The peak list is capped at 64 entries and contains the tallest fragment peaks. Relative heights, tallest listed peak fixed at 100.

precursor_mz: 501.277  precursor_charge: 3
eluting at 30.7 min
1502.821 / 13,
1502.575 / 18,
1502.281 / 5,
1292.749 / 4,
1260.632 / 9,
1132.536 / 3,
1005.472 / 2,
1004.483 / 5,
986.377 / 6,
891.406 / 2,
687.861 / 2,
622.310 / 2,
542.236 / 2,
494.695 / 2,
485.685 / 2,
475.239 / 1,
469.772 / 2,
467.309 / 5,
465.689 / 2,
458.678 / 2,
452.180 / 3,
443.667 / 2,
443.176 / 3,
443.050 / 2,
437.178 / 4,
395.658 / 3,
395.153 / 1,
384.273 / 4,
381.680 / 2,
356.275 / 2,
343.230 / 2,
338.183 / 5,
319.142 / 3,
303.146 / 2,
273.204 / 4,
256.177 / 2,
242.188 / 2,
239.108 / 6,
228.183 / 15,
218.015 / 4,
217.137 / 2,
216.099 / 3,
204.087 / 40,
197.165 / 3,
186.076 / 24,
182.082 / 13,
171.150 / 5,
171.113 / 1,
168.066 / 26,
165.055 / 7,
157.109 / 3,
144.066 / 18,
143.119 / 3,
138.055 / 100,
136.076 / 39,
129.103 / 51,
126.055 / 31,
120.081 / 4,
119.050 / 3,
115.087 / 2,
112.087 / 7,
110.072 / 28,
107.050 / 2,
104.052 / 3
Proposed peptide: KLKQIEERASHY
Confidence: almost certain, 99%
Modifications: none
Molecular formula: C66H108N20O20
Theoretical neutral mass: 1500.8049 Da
Intensity explained: 21%
Bonds covered: 8 of 11
Precursor neutral mass: 1500.809 Da
Peaks accounted for:
1502.821 / 13 [?],
1502.575 / 18 [?],
1502.281 / 5 [?],
1292.749 / 4 [?],
1260.632 / 9 [y10+],
1132.536 / 3 [y9+],
1005.472 / 2 [?],
1004.483 / 5 [y8+],
986.377 / 6 [?],
891.406 / 2 [y7+],
687.861 / 2 [?],
622.310 / 2 [y10-NH3++],
542.236 / 2 [?],
494.695 / 2 [?],
485.685 / 2 [?],
475.239 / 1 [?],
469.772 / 2 [?],
467.309 / 5 [?],
465.689 / 2 [?],
458.678 / 2 [?],
452.180 / 3 [?],
443.667 / 2 [?],
443.176 / 3 [?],
443.050 / 2 [?],
437.178 / 4 [?],
395.658 / 3 [?],
395.153 / 1 [?],
384.273 / 4 [?],
381.680 / 2 [y6++],
356.275 / 2 [?],
343.230 / 2 [?],
338.183 / 5 [?],
319.142 / 3 [y2+],
303.146 / 2 [?],
273.204 / 4 [?],
256.177 / 2 [?],
242.188 / 2 [b2+],
239.108 / 6 [y4++],
228.183 / 15 [?],
218.015 / 4 [?],
217.137 / 2 [?],
216.099 / 3 [?],
204.087 / 40 [?],
197.165 / 3 [?],
186.076 / 24 [?],
182.082 / 13 [y1+],
171.150 / 5 [?],
171.113 / 1 [?],
168.066 / 26 [?],
165.055 / 7 [?],
157.109 / 3 [?],
144.066 / 18 [?],
143.119 / 3 [?],
138.055 / 100 [?],
136.076 / 39 [immonium Y],
129.103 / 51 [?],
126.055 / 31 [?],
120.081 / 4 [?],
119.050 / 3 [?],
115.087 / 2 [?],
112.087 / 7 [immonium R-NH3],
110.072 / 28 [immonium H],
107.050 / 2 [?],
104.052 / 3 [?]

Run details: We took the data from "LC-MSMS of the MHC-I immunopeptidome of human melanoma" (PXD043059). The sample originates from Homo sapiens. The sample: extract: MHC class I immunoprecipitated peptides. The spectra come from peptides that were not subjected to protease digestion. Instrument | orbitrap.